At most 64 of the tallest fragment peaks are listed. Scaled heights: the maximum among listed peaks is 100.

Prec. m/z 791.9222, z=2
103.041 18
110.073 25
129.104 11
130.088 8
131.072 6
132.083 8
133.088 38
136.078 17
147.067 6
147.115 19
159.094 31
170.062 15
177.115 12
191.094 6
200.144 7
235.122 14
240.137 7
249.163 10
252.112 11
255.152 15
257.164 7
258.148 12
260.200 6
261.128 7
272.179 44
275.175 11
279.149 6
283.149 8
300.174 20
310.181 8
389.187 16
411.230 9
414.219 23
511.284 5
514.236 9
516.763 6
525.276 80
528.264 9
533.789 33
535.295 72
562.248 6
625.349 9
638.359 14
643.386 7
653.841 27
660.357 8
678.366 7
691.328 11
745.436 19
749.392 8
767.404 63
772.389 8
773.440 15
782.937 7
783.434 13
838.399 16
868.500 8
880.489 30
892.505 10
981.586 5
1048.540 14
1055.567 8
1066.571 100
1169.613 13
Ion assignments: 110.073: Imm-H, 129.104: y1-H2O, 130.088: y1-NH3, 136.078: Imm-Y, 147.115: y1, 249.163: a2, 257.164: y2-H2O, 258.148: y2-NH3, 275.175: y2, 389.187: internal PYQ, 414.219: b3, 528.264: b4, 535.295: y4, 562.248: internal HNYF, 653.841: y10^2, 691.328: b5, 745.436: y6, 838.399: b6, 892.505: y7, 1048.540: b8, 1055.567: y8, 1169.613: y9
Leading candidate: YIHNYFPIPYQK
How sure: strong
Monoisotopic mass: 1581.7980 Da
Precursor mass error: +20.1 ppm
Explained intensity: 33%
Bonds covered: 8 of 11
Order taken from the database: Y1-I2, P7-I8, P9-Y10

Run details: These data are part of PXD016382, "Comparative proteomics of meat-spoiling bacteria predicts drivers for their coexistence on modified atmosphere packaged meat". Conditions of this sample: material: bacterial cells; medium: meat simulation medium; time: exponential growth phase. The proteins underwent trypsin digestion. Setup: Q Exactive HF-X, HCD.